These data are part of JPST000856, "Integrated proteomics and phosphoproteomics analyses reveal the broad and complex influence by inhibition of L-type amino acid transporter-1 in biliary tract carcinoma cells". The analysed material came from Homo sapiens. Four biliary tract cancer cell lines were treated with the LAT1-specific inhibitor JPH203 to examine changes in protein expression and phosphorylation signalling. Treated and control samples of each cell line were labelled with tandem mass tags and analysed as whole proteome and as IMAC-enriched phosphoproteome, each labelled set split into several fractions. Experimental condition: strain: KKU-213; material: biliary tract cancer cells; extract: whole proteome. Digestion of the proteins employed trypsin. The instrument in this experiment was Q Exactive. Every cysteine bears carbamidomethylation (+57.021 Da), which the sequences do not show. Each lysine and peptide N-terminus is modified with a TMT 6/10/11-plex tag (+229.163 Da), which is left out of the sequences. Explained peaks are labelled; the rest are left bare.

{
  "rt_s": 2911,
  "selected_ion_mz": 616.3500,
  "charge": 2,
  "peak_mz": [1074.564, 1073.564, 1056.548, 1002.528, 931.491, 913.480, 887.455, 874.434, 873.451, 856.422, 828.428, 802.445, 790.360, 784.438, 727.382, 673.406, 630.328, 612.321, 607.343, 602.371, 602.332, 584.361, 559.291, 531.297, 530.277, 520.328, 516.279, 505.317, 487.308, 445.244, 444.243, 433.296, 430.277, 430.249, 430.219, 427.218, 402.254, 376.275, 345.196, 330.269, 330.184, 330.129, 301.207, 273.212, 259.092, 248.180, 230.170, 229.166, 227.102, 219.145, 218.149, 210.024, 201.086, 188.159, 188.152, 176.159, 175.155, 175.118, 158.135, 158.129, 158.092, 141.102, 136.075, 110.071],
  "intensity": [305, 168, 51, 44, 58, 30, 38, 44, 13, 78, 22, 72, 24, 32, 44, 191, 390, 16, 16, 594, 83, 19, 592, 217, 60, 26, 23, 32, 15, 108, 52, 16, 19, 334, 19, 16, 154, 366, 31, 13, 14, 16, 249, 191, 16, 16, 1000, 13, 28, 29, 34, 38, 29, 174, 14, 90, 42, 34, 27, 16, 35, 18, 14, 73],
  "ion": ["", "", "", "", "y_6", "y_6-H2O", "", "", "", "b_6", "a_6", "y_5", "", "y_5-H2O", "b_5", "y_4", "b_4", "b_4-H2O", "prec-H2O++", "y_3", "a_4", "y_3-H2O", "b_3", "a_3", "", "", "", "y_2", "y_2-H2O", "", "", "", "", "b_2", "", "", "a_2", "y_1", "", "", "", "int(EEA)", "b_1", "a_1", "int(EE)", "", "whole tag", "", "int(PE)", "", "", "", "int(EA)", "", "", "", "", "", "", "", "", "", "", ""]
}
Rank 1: AEEAPEK
Chance of being right: 0.99
Modifications: only the fixed ones; Chemical formula: C48[13C]8H92N10[15N]2O18; Precursor mass error: -0.6 ppm; Share of listed intensity explained: 74%; Bond coverage: 6 of 6; Neutral mass: 1230.685 Da